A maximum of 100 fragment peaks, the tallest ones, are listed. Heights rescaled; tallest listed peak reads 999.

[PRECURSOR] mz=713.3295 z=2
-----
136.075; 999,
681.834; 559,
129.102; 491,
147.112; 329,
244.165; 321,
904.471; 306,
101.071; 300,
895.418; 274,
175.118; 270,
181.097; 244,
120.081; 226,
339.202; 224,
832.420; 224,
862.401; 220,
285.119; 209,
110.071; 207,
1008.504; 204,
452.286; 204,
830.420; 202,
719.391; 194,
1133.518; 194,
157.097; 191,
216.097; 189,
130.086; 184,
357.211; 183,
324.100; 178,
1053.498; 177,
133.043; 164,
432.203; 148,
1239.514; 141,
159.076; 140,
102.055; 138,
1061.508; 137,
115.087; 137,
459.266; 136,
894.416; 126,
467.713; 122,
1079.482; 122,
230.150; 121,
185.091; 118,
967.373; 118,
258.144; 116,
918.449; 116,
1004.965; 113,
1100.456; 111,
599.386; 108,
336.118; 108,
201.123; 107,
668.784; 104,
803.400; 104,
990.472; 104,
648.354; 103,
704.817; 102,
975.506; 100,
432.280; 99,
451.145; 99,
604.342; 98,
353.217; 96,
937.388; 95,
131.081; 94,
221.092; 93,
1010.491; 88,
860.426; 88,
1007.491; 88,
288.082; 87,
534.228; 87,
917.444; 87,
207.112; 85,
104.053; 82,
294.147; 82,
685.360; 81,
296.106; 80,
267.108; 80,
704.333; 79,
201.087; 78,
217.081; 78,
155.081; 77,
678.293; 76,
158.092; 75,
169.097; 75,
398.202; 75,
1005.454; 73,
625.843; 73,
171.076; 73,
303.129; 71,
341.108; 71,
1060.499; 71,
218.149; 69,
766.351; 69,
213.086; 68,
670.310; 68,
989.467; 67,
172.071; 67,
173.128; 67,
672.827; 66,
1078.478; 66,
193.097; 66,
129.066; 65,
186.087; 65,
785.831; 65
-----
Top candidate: YGDDAGQATDTALK, probability 0.98
Elemental formula: C59H92N16O25
Monoisotopic mass: 1424.6420 Da
Precursor error: +1.7 ppm
Bond coverage: 8 of 13
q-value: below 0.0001
Source protein: Spartin a (SPART, A0A671WUU1)
Protein positions: 494-507
Observed mass: 1424.644 Da
Marked peaks:
147.112  y1
432.280  y4
648.354  y6
719.391  y7
904.471  y9
975.506  y10
221.092  b2
336.118  b3
451.145  b4
129.102  y1-H2O
130.086  y1-NH3
830.420  y8-NH3
193.097  a2
704.817  prec-NH3^2+
288.082  internal GDD
101.071  Imm-Q
136.075  Imm-Y

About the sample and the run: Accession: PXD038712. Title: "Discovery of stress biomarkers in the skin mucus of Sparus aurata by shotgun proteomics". Taxon: Sparus aurata. The sample: material: skin mucus; treatment: hypoxia. Protease: trypsin. Mass spectrometer used: Q Exactive.